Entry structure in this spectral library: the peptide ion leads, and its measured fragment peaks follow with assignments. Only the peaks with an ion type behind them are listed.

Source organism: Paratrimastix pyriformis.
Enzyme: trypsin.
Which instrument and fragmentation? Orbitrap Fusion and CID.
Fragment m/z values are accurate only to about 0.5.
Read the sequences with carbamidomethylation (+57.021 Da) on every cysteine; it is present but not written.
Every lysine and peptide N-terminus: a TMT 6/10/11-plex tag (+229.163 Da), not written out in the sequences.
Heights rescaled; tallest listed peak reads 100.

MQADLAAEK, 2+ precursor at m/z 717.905
675.4, 100 "b4"
760.5, 67 "y5"
709.1, 39 "precursor-H2O^2+"
1074.7, 25 "y8"
376.3, 23 "y1"
576.3, 22 "y3"
859.5, 22 "b6"
1059.6, 22 "b8"
647.3, 20 "y4 or a4"
946.5, 20 "y7"
788.5, 18 "b5"
489.3, 17 "b2"
505.4, 17 "y2"
875.5, 16 "y6"
361.2, 15 "b1"
930.4, 15 "b7"
471.4, 11 "b2-H2O"
487.3, 6 "y2-H2O"
333.4, 5 "a1"
876.6, 4 "y6 M+1"
Match confidence: very strong, 99%

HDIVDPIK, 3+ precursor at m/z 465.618
405.4, 100 "b5^2+"
293.9, 76 "y3^2+"
586.4, 45 "y3"
351.3, 37 "y4^2+"
809.4, 25 "b5"
376.3, 21 "y1"
694.4, 19 "b4"
347.9, 16 "b4^2+"
701.6, 16 "y4"
595.3, 13 "b3"
298.3, 12 "b3^2+"
453.7, 11 "b6^2+"
489.3, 9 "y2"
587.4, 9 "y3 M+1"
459.6, 7 "precursor-H2O^3+"
510.4, 6 "b7^2+"
810.6, 5 "b5 M+1"
400.9, 4 "y5^2+"
695.5, 4 "b4 M+1"
482.2, 3 "b2"
377.2, 2 "y1 M+1"
596.4, 2 "b3 M+1"
490.4, 1 "y2 M+1"
Match confidence: very strong, 99%

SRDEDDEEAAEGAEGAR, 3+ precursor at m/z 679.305
474.2, 100 "b6^2+"
560.3, 40 "y6"
738.9, 39 "b11^2+"
638.8, 36 "b9^2+"
1089.5, 32 "y11"
831.4, 24 "y9"
538.8, 20 "b7^2+"
303.2, 16 "y3"
767.3, 15 "b12^2+"
689.3, 14 "y7"
673.4, 14 "precursor-H2O^3+"
1204.7, 13 "y12"
802.9, 12 "b13^2+"
294.8, 12 "b3^2+"
867.2, 10 "b14^2+"
960.4, 9 "y10"
931.4, 9 "b16^2+"
359.3, 7 "b4^2+"
1090.4, 6 "y11 M+1"
895.9, 6 "b15^2+"
345.3, 6 "y7^2+"
832.5, 5 "b5"
815.3, 5 "b5-NH3"
432.3, 5 "y4"
561.3, 4 "y6 M+1"
1448.6, 4 "y14"
660.4, 4 "y13^2+"
1319.7, 3 "y13"
629.9, 3 "b9-H2O^2+"
503.4, 3 "y5"
380.9, 3 "y8^2+"
1276.7, 3 "b9"
Match confidence: very strong, 99%

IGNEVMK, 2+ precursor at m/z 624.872
906.6, 100 "y6"
616.1, 98 "precursor-H2O^2+"
606.4, 53 "y3"
643.4, 53 "b4"
507.3, 39 "y2"
376.4, 35 "y1"
343.3, 32 "b1"
742.3, 30 "b5"
873.6, 29 "b6"
315.3, 20 "a1"
849.5, 17 "y5"
514.3, 15 "b3"
735.4, 14 "y4"
400.3, 12 "b2"
714.5, 6 "a5"
515.3, 5 "b3 M+1"
832.4, 5 "y5-NH3"
508.3, 4 "y2 M+1"
589.5, 3 "y3-NH3"
588.4, 3 "y3-H2O"
743.3, 3 "b5 M+1"
Match confidence: very strong, 99%

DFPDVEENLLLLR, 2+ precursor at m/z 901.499
1310.9, 100 "y11"
1098.7, 85 "y9"
704.3, 78 "b4"
345.3, 49 "b1"
1457.9, 35 "y12"
492.2, 28 "b2"
870.6, 25 "y7"
464.3, 23 "a2"
741.6, 23 "y6"
803.3, 22 "b5"
932.4, 21 "b6"
1401.8, 20 "b10"
1061.5, 20 "b7"
892.4, 18 "precursor-H2O^2+"
999.6, 14 "y8"
1288.7, 14 "b9"
1514.8, 14 "b11"
1175.6, 11 "b8"
1312.0, 11 "y11 M+1"
1628.0, 10 "b12"
1099.7, 9 "y9 M+1"
627.3, 9 "y5"
1213.7, 8 "y10"
705.2, 6 "b4 M+1"
1458.8, 6 "y12 M+1"
1157.7, 6 "b8-H2O"
1196.6, 5 "y10-NH3"
1176.4, 4 "b8 M+1"
1080.7, 3 "y9-H2O"
Match confidence: very strong, 99%

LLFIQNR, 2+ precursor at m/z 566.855
558.1, 100 "precursor-H2O^2+"
790.6, 83 "y6"
603.3, 55 "b3"
716.5, 51 "b4"
343.3, 44 "b1"
844.7, 43 "b5"
677.4, 42 "y5"
456.4, 35 "b2"
958.7, 21 "b6"
530.2, 17 "y4"
315.3, 16 "a1"
272.2, 13 "y2-NH3"
175.1, 8 "y1"
417.3, 6 "y3"
428.4, 5 "a2"
604.3, 5 "b3 M+1"
400.2, 4 "y3-NH3"
575.3, 4 "a3"
772.5, 4 "y6-H2O"
959.5, 4 "b6 M+1"
Match confidence: very strong, 99%